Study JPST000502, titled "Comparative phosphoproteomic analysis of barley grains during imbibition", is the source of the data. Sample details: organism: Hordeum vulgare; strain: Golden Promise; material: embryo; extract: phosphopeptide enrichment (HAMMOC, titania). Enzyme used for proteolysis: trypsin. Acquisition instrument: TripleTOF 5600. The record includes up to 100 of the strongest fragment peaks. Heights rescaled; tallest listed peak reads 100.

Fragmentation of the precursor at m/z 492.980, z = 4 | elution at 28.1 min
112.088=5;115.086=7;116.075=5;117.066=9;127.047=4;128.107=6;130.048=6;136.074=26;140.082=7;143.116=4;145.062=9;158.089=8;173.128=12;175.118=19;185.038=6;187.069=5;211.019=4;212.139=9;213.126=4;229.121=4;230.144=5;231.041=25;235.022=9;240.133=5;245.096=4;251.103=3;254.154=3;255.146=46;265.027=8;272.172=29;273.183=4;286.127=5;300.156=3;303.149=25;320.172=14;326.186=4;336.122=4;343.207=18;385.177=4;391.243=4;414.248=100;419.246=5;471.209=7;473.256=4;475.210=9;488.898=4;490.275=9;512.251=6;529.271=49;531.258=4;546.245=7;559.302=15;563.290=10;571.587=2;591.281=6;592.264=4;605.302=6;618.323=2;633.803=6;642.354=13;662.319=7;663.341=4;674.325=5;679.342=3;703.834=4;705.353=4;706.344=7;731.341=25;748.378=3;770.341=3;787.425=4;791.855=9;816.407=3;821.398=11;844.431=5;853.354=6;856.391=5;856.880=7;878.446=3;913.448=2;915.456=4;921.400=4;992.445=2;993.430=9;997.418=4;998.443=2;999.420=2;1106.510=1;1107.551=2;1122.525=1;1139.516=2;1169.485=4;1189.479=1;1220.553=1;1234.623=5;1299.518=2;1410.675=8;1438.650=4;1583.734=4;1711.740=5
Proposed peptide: GSIGDYRVAC(gsh)LDAAPR
ID confidence: medium, 70%
Next best: something unlisted, very low, 30%
Precursor neutral mass: 1967.891 Da
Peak assignments: 112.088 R-17 immonium, 117.066 a2, 136.074 Y immonium, 145.062 b2, 175.118 y1, 187.069 int. DA, 240.133 b3-18, 255.146 y2-17, 272.172 y2, 300.156 int. LDA, 320.172 int. YR, 326.186 y3-17, 343.207 y3, 414.248 y4, 490.275 int. YRVA, 512.251 y5-17, 529.271 y5, 642.354 y6, 731.341 b7-18, 770.341 y11(2+), 856.391 y13(2+), 1220.553 y9, 1711.740 y13